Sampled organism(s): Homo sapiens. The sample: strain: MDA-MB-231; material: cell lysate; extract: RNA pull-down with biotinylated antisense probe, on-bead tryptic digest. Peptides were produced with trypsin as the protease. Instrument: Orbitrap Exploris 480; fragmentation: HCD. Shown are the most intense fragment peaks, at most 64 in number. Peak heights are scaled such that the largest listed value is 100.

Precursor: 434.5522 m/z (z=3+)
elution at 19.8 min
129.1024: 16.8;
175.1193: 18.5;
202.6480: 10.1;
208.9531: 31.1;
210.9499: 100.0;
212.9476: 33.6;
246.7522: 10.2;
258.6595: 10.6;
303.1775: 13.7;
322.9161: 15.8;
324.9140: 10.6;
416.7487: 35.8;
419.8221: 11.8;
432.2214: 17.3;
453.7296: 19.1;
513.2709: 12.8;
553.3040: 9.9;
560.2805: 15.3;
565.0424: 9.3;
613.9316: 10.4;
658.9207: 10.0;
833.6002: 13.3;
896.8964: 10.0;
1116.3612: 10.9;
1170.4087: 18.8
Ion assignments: y1 175.1193; y2 303.1775; y3 432.2214; b5 513.2709; y4 560.2805
Proposed sequence: KAPSEASAQEQR, 0.90
PTMs: none
Monoisotopic mass: 1300.6371 Da
Intensity explained: 16%
Protein's organism: Homo sapiens
Order not shown by the fragments: K1-E5, A6-A8